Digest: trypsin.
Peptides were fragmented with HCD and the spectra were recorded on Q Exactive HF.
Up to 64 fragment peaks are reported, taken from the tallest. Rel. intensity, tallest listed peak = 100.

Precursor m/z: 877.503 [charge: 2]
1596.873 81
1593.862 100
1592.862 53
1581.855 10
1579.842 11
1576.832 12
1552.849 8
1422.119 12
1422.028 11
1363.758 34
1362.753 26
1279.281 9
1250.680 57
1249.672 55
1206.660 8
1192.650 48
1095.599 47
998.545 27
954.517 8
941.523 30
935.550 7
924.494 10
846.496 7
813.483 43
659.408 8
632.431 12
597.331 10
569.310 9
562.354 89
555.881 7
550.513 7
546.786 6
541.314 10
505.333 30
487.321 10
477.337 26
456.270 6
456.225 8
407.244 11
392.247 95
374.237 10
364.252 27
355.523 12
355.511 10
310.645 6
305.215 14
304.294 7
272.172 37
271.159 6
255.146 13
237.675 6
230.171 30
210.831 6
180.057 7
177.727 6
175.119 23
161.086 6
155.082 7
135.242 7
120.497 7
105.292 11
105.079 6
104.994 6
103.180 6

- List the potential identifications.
  [TMTpro]-SLGPPGPPFNITPR
Estimated confidence: almost certain
Other candidates: none

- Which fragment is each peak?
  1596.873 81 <?>
1593.862 100 <?>
1592.862 53 <?>
1581.855 10 <?>
1579.842 11 <?>
1576.832 12 <?>
1552.849 8 <?>
1422.119 12 <?>
1422.028 11 <?>
1363.758 34 <y13 M+1>
1362.753 26 <y13>
1279.281 9 <?>
1250.680 57 <b10-H2O>
1249.672 55 <y12>
1206.660 8 <?>
1192.650 48 <y11>
1095.599 47 <y10>
998.545 27 <y9>
954.517 8 <?>
941.523 30 <y8>
935.550 7 <?>
924.494 10 <y8-NH3>
846.496 7 <?>
813.483 43 <b6>
659.408 8 <b4>
632.431 12 <?>
597.331 10 <?>
569.310 9 <int. PPFNI>
562.354 89 <b3>
555.881 7 <?>
550.513 7 <?>
546.786 6 <?>
541.314 10 <?>
505.333 30 <b2>
487.321 10 <b2-H2O>
477.337 26 <a2>
456.270 6 <?>
456.225 8 <int. PPFN>
407.244 11 <?>
392.247 95 <b1>
374.237 10 <?>
364.252 27 <a1>
355.523 12 <?>
355.511 10 <?>
310.645 6 <?>
305.215 14 <whole tag>
304.294 7 <?>
272.172 37 <y2>
271.159 6 <?>
255.146 13 <y2-NH3>
237.675 6 <?>
230.171 30 <?>
210.831 6 <?>
180.057 7 <?>
177.727 6 <?>
175.119 23 <y1>
161.086 6 <?>
155.082 7 <int. GP>
135.242 7 <?>
120.497 7 <?>
105.292 11 <?>
105.079 6 <?>
104.994 6 <?>
103.180 6 <?>

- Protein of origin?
  Myoferlin (Myof, Q69ZN7), residues 1757 to 1770.

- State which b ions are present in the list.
  b1, b2, b3, b4 and b6.

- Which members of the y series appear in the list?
  y1, y2, y8, y9, y10, y11, y12 and y13.